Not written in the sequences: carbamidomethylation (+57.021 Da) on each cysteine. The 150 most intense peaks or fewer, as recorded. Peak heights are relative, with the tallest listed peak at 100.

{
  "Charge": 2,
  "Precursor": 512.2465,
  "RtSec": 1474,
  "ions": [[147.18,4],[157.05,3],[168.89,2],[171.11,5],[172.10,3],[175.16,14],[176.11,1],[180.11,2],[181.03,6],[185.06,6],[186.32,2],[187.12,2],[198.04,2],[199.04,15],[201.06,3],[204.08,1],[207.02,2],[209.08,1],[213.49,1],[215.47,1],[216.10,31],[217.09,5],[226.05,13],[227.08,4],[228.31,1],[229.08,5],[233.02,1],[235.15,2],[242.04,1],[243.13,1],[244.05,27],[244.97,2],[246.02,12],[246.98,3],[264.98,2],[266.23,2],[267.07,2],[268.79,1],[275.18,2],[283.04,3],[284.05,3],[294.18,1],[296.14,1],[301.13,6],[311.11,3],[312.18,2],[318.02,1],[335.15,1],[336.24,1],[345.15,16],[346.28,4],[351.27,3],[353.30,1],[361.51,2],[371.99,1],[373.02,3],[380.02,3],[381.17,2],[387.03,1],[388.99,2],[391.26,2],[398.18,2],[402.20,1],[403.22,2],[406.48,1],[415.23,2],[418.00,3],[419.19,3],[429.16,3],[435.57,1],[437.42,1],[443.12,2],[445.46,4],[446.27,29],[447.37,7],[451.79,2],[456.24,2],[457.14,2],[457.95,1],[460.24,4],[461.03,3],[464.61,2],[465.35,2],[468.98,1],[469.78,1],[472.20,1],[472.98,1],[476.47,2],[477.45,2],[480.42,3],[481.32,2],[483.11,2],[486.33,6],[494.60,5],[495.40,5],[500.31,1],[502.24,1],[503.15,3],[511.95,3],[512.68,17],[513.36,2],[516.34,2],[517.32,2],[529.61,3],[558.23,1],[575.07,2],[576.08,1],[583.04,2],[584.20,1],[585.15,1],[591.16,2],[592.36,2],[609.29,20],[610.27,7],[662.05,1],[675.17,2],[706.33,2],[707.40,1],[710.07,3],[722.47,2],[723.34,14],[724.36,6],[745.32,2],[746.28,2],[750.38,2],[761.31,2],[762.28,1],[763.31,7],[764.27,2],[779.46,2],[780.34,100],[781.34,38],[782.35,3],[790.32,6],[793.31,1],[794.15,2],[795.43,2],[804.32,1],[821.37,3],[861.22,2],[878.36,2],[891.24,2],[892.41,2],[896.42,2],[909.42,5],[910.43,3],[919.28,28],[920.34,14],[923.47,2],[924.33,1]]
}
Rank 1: NEGNYTVAR
Certainty: very high
PTMs: none; Theoretical neutral mass: 1022.4781 Da; Intensity explained: 53%; Bonds covered: 8 of 8; From protein: ABC transporter, substrate-binding protein, family 5 (HMPREF0389_00804, D6GQ29); Position in protein: 434-442; Residues whose order the peaks leave open: none
Assigned peaks: 175.16 = y1; 246.02 = y2; 345.15 = y3; 446.27 = y4; 609.29 = y5; 723.34 = y6; 780.34 = y7; 909.42 = y8; 244.05 = b2; 301.13 = b3; 415.23 = b4; 157.05 = y1-H2O; 229.08 = y2-NH3; 763.31 = y7-NH3; 226.05 = b2-H2O; 283.04 = b3-H2O; 284.05 = b3-NH3; 216.10 = a2; 821.37 = a8; 447.37 = y4 M+1; 610.27 = y5 M+1; 724.36 = y6 M+1; 764.27 = y7-NH3 M+1; 781.34 = y7 M+1; 910.43 = y8 M+1

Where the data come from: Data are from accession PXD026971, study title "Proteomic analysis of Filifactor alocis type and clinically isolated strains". Derived from Filifactor alocis. Recorded for this sample: material: cells; medium: fastidious anaerobe agar; time: 3 days; extract: tryptic digest (PreOmics iST). Enzymatic digestion was performed using trypsin. Note that the data were acquired on Orbitrap Fusion with HCD fragmentation. Fragments were measured at unit resolution, so match them within 0.5 m/z.